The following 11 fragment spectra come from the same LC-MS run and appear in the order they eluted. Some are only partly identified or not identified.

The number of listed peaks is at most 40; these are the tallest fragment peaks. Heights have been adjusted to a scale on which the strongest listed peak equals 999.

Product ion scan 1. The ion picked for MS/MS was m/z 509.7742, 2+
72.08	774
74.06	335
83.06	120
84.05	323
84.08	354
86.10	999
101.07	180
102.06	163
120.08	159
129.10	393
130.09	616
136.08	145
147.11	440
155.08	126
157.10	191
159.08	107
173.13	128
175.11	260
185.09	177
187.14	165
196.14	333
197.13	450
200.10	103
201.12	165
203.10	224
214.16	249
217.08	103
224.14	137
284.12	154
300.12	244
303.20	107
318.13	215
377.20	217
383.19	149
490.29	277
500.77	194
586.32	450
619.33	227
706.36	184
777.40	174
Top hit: TTDLPGEVGK picked at isotope +2
Certainty: strong
Mods: none
Fragment matches:
72.08	774	V immonium
74.06	335	a1
83.06	120	?
84.05	323	E-H2O immonium
84.08	354	K-NH3 immonium
86.10	999	L/I immonium
101.07	180	?
102.06	163	E immonium
120.08	159	?
129.10	393	y1-H2O
130.09	616	y1-NH3
136.08	145	?
147.11	440	y1
155.08	126	internal-PG
157.10	191	internal-VG
159.08	107	?
173.13	128	?
175.11	260	a2
185.09	177	b2-H2O
187.14	165	?
196.14	333	?
197.13	450	?
200.10	103	?
201.12	165	?
203.10	224	b2
214.16	249	?
217.08	103	internal-TD
224.14	137	?
284.12	154	internal-PGE
300.12	244	b3-H2O
303.20	107	y3
318.13	215	b3
377.20	217	?
383.19	149	internal-DLPG
490.29	277	?
500.77	194	?
586.32	450	y6
619.33	227	?
706.36	184	?
777.40	174	?

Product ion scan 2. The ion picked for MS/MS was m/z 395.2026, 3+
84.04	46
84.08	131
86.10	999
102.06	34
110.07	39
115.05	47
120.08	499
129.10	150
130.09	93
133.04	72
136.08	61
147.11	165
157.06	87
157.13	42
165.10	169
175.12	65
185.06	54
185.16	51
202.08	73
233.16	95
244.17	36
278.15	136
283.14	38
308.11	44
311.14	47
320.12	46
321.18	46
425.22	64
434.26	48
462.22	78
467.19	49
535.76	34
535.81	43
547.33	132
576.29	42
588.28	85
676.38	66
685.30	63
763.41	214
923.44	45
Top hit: IFC[+57.0215]SEFRPK
Certainty: very strong
Mods: carbamidomethylation on C3
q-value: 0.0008
Fragment matches:
84.04	46	E-H2O immonium
84.08	131	K-NH3 immonium
86.10	999	L/I immonium
102.06	34	E immonium
110.07	39	?
115.05	47	?
120.08	499	F immonium
129.10	150	y1-H2O
130.09	93	y1-NH3
133.04	72	C(cam) immonium
136.08	61	?
147.11	165	y1
157.06	87	?
157.13	42	?
165.10	169	?
175.12	65	?
185.06	54	?
185.16	51	?
202.08	73	?
233.16	95	a2
244.17	36	y2
278.15	136	?
283.14	38	?
308.11	44	internal-FC[+57.0215]
311.14	47	?
320.12	46	?
321.18	46	?
425.22	64	?
434.26	48	?
462.22	78	y7++
467.19	49	?
535.76	34	y8++
535.81	43	?
547.33	132	y4
576.29	42	?
588.28	85	?
676.38	66	y5
685.30	63	?
763.41	214	y6
923.44	45	y7

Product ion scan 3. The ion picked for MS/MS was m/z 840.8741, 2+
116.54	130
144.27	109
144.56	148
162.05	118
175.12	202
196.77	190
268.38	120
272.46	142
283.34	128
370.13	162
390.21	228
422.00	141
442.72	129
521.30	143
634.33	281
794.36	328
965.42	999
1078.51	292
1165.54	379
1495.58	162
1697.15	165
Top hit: AGSNGESIGNC[+57.0215]PFSQR
Certainty: strong
Mods: carbamidomethylation on C11
Fragment matches:
116.54	130	?
144.27	109	?
144.56	148	?
162.05	118	?
175.12	202	y1
196.77	190	?
268.38	120	?
272.46	142	?
283.34	128	?
370.13	162	b5-NH3
390.21	228	y3
422.00	141	?
442.72	129	?
521.30	143	?
634.33	281	y5
794.36	328	y6
965.42	999	y8
1078.51	292	y9
1165.54	379	y10
1495.58	162	?
1697.15	165	?

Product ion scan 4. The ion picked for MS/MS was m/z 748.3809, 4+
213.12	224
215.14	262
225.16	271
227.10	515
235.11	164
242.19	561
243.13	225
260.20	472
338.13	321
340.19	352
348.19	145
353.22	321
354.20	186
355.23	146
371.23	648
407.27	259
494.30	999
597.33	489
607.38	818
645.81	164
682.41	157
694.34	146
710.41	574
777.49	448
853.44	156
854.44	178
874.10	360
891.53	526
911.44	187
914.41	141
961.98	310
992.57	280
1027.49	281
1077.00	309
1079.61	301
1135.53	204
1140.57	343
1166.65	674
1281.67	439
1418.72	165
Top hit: KIEPELKDDSEVTSHDSSTNGLISFLK picked at isotope +1
Certainty: very strong
Mods: none
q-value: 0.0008
Fragment matches:
213.12	224	?
215.14	262	internal-IE-CO
225.16	271	b2-NH3
227.10	515	internal-EP
235.11	164	internal-SF
242.19	561	b2
243.13	225	internal-IE
260.20	472	y2
338.13	321	?
340.19	352	internal-IEP
348.19	145	internal-ISF
353.22	321	b3-H2O
354.20	186	b3-NH3
355.23	146	?
371.23	648	b3
407.27	259	y3
494.30	999	y4
597.33	489	b5
607.38	818	y5
645.81	164	?
682.41	157	a6
694.34	146	?
710.41	574	b6
777.49	448	y7
853.44	156	y16++
854.44	178	?
874.10	360	?
891.53	526	y8
911.44	187	?
914.41	141	?
961.98	310	?
992.57	280	y9
1027.49	281	?
1077.00	309	?
1079.61	301	y10
1135.53	204	b21++
1140.57	343	?
1166.65	674	y11
1281.67	439	y12
1418.72	165	y13

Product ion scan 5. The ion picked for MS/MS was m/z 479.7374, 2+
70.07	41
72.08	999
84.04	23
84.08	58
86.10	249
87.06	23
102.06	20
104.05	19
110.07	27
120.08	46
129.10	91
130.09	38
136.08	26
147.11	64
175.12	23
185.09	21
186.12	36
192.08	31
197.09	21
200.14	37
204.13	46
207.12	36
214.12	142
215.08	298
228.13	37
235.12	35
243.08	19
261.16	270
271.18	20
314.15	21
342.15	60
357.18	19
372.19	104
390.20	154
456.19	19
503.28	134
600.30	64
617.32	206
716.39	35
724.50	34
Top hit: C[+39.9949]VVNLEGGK
Certainty: moderate
Fragment matches:
70.07	41	?
72.08	999	V immonium
84.04	23	E-H2O immonium
84.08	58	K-NH3 immonium
86.10	249	L/I immonium
87.06	23	N immonium
102.06	20	E immonium
104.05	19	?
110.07	27	?
120.08	46	?
129.10	91	y1-H2O
130.09	38	y1-NH3
136.08	26	?
147.11	64	y1
175.12	23	?
185.09	21	?
186.12	36	y2-H2O
192.08	31	?
197.09	21	?
200.14	37	internal-NL-CO
204.13	46	y2
207.12	36	?
214.12	142	internal-VN
215.08	298	a2
228.13	37	internal-NL
235.12	35	?
243.08	19	b2
261.16	270	y3
271.18	20	?
314.15	21	a3
342.15	60	b3
357.18	19	internal-NLE
372.19	104	y4-H2O
390.20	154	y4
456.19	19	b4
503.28	134	y5
600.30	64	y6-NH3
617.32	206	y6
716.39	35	y7
724.50	34	?

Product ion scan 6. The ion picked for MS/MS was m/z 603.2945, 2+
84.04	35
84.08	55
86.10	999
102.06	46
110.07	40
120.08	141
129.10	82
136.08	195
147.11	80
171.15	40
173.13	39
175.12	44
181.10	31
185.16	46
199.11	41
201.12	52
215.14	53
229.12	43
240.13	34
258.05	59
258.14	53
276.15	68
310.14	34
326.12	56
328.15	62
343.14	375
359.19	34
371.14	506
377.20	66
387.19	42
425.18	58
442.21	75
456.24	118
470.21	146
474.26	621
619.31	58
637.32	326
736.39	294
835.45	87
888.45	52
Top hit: C[+57.0215]N[-17.0265]LVVYPTEK
Certainty: moderate
Fragment matches:
84.04	35	E-H2O immonium
84.08	55	K-NH3 immonium
86.10	999	L/I immonium
102.06	46	E immonium
110.07	40	?
120.08	141	?
129.10	82	y1-H2O
136.08	195	Y immonium
147.11	80	y1
171.15	40	?
173.13	39	?
175.12	44	?
181.10	31	internal-PT-H2O
185.16	46	?
199.11	41	internal-PT
201.12	52	?
215.14	53	?
229.12	43	?
240.13	34	?
258.05	59	b2
258.14	53	y2-H2O
276.15	68	y2
310.14	34	internal-PTE-H2O
326.12	56	?
328.15	62	internal-PTE
343.14	375	a3
359.19	34	y3-H2O
371.14	506	b3
377.20	66	y3
387.19	42	?
425.18	58	?
442.21	75	a4
456.24	118	y4-H2O
470.21	146	b4
474.26	621	y4
619.31	58	y5-H2O
637.32	326	y5
736.39	294	y6
835.45	87	y7
888.45	52	?

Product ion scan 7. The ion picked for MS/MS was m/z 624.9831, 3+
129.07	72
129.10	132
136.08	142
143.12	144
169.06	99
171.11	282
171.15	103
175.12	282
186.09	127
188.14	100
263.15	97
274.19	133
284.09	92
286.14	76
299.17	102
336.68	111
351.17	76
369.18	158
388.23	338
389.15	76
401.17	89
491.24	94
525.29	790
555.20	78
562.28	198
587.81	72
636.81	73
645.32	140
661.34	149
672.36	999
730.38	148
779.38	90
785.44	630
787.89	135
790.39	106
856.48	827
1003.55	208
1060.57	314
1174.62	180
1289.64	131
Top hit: LGQN[+0.9840]GLDNGFALFHNVR
Certainty: very strong
Mods: deamidation on N4
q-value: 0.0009
Fragment matches:
129.07	72	?
129.10	132	?
136.08	142	?
143.12	144	a2
169.06	99	?
171.11	282	b2
171.15	103	?
175.12	282	y1
186.09	127	internal-GQ
188.14	100	?
263.15	97	y4++
274.19	133	y2
284.09	92	?
286.14	76	internal-N[+0.9840]GL
299.17	102	b3
336.68	111	y5++
351.17	76	?
369.18	158	?
388.23	338	y3
389.15	76	?
401.17	89	internal-N[+0.9840]GLD
491.24	94	?
525.29	790	y4
555.20	78	?
562.28	198	?
587.81	72	y10++
636.81	73	y11-NH3++
645.32	140	y11++
661.34	149	?
672.36	999	y5
730.38	148	y13++
779.38	90	y14-NH3++
785.44	630	y6
787.89	135	y14++
790.39	106	?
856.48	827	y7
1003.55	208	y8
1060.57	314	y9
1174.62	180	y10
1289.64	131	y11

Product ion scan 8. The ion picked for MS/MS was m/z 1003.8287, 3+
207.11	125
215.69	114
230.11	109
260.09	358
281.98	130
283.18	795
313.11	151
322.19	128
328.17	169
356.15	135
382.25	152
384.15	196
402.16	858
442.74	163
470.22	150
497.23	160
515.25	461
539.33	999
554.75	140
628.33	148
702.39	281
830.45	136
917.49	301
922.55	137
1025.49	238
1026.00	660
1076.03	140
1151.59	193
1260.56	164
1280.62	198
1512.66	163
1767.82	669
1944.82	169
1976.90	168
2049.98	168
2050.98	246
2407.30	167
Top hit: SGDAAIITMVPGKPMC[+57.0215]VESFSQYPPLGR picked at isotope +1
Certainty: strong
Mods: carbamidomethylation on C16
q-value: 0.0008
Fragment matches:
207.11	125	?
215.69	114	?
230.11	109	?
260.09	358	b3
281.98	130	?
283.18	795	internal-PGK
313.11	151	b4-H2O
322.19	128	?
328.17	169	internal-MVP
356.15	135	?
382.25	152	internal-VPGK
384.15	196	b5-H2O
402.16	858	b5
442.74	163	?
470.22	150	?
497.23	160	b6-H2O
515.25	461	b6
539.33	999	y5
554.75	140	?
628.33	148	b7
702.39	281	y6
830.45	136	y7
917.49	301	y8
922.55	137	?
1025.49	238	y18++
1026.00	660	y18++ iso1
1076.03	140	?
1151.59	193	y10
1260.56	164	?
1280.62	198	y11
1512.66	163	?
1767.82	669	y15
1944.82	169	?
1976.90	168	?
2049.98	168	y18
2050.98	246	y18 iso1
2407.30	167	?

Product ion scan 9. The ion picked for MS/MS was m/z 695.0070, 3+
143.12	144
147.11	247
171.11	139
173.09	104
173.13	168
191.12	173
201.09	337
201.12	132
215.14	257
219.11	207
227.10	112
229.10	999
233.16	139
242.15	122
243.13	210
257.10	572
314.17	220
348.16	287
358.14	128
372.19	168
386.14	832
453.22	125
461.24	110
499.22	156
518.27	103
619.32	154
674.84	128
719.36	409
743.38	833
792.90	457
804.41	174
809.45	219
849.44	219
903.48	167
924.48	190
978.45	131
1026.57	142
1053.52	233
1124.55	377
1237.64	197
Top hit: C[+39.9949]LELFAELAEDKENYKK
Certainty: moderate
Fragment matches:
143.12	144	?
147.11	247	y1
171.11	139	?
173.09	104	internal-AE-CO
173.13	168	?
191.12	173	internal-FA-CO
201.09	337	internal-AE
201.12	132	?
215.14	257	internal-LE-CO
219.11	207	internal-FA
227.10	112	?
229.10	999	a2
233.16	139	?
242.15	122	?
243.13	210	internal-LE
257.10	572	b2
314.17	220	internal-AEL
348.16	287	internal-FAE
358.14	128	a3
372.19	168	?
386.14	832	b3
453.22	125	?
461.24	110	internal-ELFA
499.22	156	b4
518.27	103	?
619.32	154	y10++
674.84	128	y11-H2O++
719.36	409	y12++
743.38	833	?
792.90	457	y13++
804.41	174	?
809.45	219	y6
849.44	219	y14++
903.48	167	?
924.48	190	y7
978.45	131	?
1026.57	142	?
1053.52	233	y8
1124.55	377	y9
1237.64	197	y10

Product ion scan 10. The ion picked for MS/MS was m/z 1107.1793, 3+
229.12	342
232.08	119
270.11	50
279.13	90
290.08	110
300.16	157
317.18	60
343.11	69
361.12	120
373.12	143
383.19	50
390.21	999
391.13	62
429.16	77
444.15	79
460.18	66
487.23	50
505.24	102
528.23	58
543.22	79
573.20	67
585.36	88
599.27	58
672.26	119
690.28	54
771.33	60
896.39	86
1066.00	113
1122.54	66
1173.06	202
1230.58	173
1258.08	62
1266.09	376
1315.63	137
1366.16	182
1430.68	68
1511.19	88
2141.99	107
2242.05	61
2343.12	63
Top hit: VEAC[+57.0215]ETVADTLFNTVWTLGC[+57.0215]RPYMN[+0.9840]SQR
Certainty: strong
Mods: carbamidomethylation on C4, carbamidomethylation on C20 and deamidation on N25
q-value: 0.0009
Fragment matches:
229.12	342	b2
232.08	119	internal-AC[+57.0215]
270.11	50	?
279.13	90	?
290.08	110	internal-C[+57.0215]E
300.16	157	b3
317.18	60	?
343.11	69	internal-EAC[+57.0215]-H2O
361.12	120	internal-EAC[+57.0215]
373.12	143	internal-C[+57.0215]ET-H2O
383.19	50	?
390.21	999	y3
391.13	62	internal-C[+57.0215]ET
429.16	77	?
444.15	79	?
460.18	66	b4
487.23	50	y4-H2O
505.24	102	y4
528.23	58	?
543.22	79	?
573.20	67	?
585.36	88	?
599.27	58	?
672.26	119	b6-H2O
690.28	54	b6
771.33	60	b7-H2O
896.39	86	y7
1066.00	113	y17++
1122.54	66	y18++
1173.06	202	y19++
1230.58	173	y20++
1258.08	62	?
1266.09	376	y21++
1315.63	137	y22++
1366.16	182	y23++
1430.68	68	y24++
1511.19	88	?
2141.99	107	?
2242.05	61	?
2343.12	63	?

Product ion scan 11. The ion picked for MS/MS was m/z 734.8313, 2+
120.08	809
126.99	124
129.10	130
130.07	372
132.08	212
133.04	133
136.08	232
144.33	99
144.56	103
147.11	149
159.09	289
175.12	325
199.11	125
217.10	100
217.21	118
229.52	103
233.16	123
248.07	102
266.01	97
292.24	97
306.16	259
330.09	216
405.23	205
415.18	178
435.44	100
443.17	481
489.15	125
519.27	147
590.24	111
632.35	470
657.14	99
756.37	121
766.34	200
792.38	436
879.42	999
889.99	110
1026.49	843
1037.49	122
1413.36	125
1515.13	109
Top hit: C[+39.9949]WIFSC[+57.0215]LNVMR
Certainty: moderate
Fragment matches:
120.08	809	F immonium
126.99	124	?
129.10	130	?
130.07	372	?
132.08	212	?
133.04	133	C(cam) immonium
136.08	232	?
144.33	99	?
144.56	103	?
147.11	149	?
159.09	289	W immonium
175.12	325	y1
199.11	125	?
217.10	100	?
217.21	118	?
229.52	103	?
233.16	123	?
248.07	102	internal-SC[+57.0215]
266.01	97	?
292.24	97	?
306.16	259	y2
330.09	216	b2
405.23	205	y3
415.18	178	a3
435.44	100	?
443.17	481	b3
489.15	125	?
519.27	147	y4
590.24	111	b4
632.35	470	y5
657.14	99	?
756.37	121	?
766.34	200	?
792.38	436	y6
879.42	999	y7
889.99	110	?
1026.49	843	y8
1037.49	122	?
1413.36	125	?
1515.13	109	?

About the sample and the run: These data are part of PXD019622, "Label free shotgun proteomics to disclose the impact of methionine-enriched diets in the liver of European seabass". The origin of the sample is Dicentrarchus labrax. Proteins were proteolysed with trypsin. Spectra from Q Exactive.